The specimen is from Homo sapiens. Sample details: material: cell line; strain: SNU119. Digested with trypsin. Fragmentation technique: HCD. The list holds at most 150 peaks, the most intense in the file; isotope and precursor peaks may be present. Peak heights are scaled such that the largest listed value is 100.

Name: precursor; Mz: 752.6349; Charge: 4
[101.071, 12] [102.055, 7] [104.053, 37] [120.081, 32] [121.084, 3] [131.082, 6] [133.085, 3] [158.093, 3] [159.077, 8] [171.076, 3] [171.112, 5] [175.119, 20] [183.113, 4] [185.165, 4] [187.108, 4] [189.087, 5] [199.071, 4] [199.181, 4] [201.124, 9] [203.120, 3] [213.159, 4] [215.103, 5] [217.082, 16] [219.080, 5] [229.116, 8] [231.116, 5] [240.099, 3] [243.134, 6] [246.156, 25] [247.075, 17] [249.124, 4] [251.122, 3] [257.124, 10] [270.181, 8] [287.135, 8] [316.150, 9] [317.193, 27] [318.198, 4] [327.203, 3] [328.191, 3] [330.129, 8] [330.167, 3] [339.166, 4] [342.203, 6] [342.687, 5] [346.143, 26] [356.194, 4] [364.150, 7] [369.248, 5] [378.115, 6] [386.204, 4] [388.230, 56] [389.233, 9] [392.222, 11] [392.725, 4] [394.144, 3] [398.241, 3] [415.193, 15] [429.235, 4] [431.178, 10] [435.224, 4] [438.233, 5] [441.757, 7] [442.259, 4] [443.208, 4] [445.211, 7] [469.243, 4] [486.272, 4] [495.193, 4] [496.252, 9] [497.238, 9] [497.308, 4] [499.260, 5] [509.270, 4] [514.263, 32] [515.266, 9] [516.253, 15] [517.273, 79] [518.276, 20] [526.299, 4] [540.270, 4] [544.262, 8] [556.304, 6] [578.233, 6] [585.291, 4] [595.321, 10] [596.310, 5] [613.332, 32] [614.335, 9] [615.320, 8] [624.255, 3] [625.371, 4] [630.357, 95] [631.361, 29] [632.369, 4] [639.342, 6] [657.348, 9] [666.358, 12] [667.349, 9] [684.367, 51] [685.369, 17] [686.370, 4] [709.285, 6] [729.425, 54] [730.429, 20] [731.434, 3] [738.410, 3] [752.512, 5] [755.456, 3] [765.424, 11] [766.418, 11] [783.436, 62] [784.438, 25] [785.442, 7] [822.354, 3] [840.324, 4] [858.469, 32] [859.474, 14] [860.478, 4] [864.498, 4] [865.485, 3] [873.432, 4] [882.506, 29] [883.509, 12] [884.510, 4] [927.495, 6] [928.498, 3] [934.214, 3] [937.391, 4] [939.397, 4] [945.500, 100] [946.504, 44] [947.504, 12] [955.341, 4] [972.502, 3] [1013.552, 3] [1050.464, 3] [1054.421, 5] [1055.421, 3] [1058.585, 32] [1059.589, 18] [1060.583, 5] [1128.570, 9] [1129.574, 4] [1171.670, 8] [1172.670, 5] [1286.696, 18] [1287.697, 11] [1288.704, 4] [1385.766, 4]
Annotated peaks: y1+ +R 175.119 | y2+ +A 246.156 | y3+ +A 317.193 | y4+ +A 388.230 | y5+ +E 517.273 | y6+ +L 630.357 | y7+ +V 729.425 | y8+ +E 858.469 | y9+ +S 945.500 | y10+ +L 1058.585 | y11+ +L 1171.670 | y12+ +D 1286.696 | y13+ +V 1385.766 | b2+ +SA 159.077 | b3+ +Q 287.135 | b4+ +Q 415.193 | b5+ +V 514.263 | b6+ +V 613.332 | b7+ +A 684.367 | b8+ +V 783.436 | b9+ +V 882.506 | b10+ +M 1013.552 | b11+ +D 1128.570 | y1-NH3+ 158.093 | y5-H2O+ 499.260 | y9-H2O+ 927.495 | b5-H2O+ 496.252 | b5-NH3+ 497.238 | b6-H2O+ 595.321 | b6-NH3+ 596.310 | b7-H2O+ 666.358 | b8-H2O+ 765.424 | b9-H2O+ 864.498 | b9-NH3+ 865.485 | a2+ 131.082 | VA internal 171.112 | LS-H2O internal 183.113 | VL-CO internal 185.165 | DV-CO internal 187.108 | TD-CO internal 189.087 | TD-H2O internal 199.071 | LS internal 201.124 | VM-CO internal 203.120 | VL internal 213.159 | DV internal 215.103 | TD internal 217.082 | MD-CO internal 219.080 | VM internal 231.116 | LE internal 243.134 | MD internal 247.075 | FT internal 249.124 | QQ internal 257.124 | VVA internal 270.181 | TDV internal 316.150 | QVV internal 327.203 | DVD internal 330.129 | LSE internal 330.167 | DLL internal 342.203 | VMD internal 346.143 | QQV internal 356.194 | FTD internal 364.150 | VVAV internal 369.248 | MDM internal 378.115 | DMF internal 394.144 | QVVA internal 398.241 | DLLS internal 429.235 | TDVD internal 431.178 | VVMD internal 445.211 | DMFT internal 495.193 | imm Q 101.071 | imm E 102.055 | imm M 104.053 | imm F 120.081 | imm F M+1 121.084 | y3+ M+1 318.198 | y4+ M+1 389.233 | b5+ M+1 515.266 | y5+ M+1 518.276 | b6+ M+1 614.335 | y6+ M+1 631.361 | y6+ M+2 632.369 | b7+ M+1 685.369 | b7+ M+2 686.370 | y7+ M+1 730.429 | y7+ M+2 731.434 | b8+ M+1 784.438 | b8+ M+2 785.442 | y8+ M+1 859.474 | y8+ M+2 860.478 | b9+ M+1 883.509 | b9+ M+2 884.510 | y9-H2O+ M+1 928.498 | y9+ M+1 946.504 | y9+ M+2 947.504 | y10+ M+1 1059.589 | b11+ M+1 1129.574 | y11+ M+1 1172.670 | y12+ M+1 1287.697 | y12+ M+2 1288.704
Plausible peptides:
#1 SAQQVVAVVMDMFTDVDLLSEVLEAAAR 99%
Molecular formula: C130H215N33O44S2; Mass error: +2.1 ppm; Backbone bonds with an ion: 23 of 27; Protein match: Protein FAM83H (FAM83H, Q6ZRV2); Protein positions: 146-173; Species: Homo sapiens; Observed mass: 3006.510 Da